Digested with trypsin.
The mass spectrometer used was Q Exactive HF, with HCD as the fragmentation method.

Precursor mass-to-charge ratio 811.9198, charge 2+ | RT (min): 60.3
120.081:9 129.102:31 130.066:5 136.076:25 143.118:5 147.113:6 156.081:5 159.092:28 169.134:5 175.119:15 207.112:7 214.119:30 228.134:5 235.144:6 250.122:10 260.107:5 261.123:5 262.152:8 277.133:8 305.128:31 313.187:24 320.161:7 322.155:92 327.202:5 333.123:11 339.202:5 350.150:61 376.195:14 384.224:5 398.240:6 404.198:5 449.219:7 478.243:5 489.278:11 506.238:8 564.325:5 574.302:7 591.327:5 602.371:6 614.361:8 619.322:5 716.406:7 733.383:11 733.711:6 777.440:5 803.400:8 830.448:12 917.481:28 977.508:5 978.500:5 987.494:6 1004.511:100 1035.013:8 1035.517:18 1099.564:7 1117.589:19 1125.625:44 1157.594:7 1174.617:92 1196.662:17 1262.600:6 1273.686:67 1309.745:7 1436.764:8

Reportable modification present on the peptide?
Modifications to report: none.

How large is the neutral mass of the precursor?
The m/z less the proton mass (1.00728), all multiplied by 2, is 1621.825 Da.

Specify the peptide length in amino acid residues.
Residues: 14.

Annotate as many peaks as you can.
ion	m/z
y1	175.119
y2	262.152
y3	376.195
y4	489.278
y6	716.406
y7	830.448
y8	917.481
y9	1004.511
y10	1117.589
y11	1174.617
y12	1273.686
y13	1436.764
b2	350.150
b3	449.219
b4	506.238
b5	619.322
y9-NH3	987.494
y11-NH3	1157.594
a2	322.155
a4	478.243
a5	591.327
parent-NH3²⁺	803.400
internal-NL	228.134
internal-YVG	320.161
immonium Y	136.076
immonium W	159.092

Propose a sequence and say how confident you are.
WYVGISSNNLLNSR (prob. 99%)
Probable co-eluting peptide: VNVIAPSLVDTPLAGR, 2+, precursor 811.47. Ions: b2 214.119, b3 313.187, y6 614.361, y11 1125.625, y12 1196.662, y13 1309.745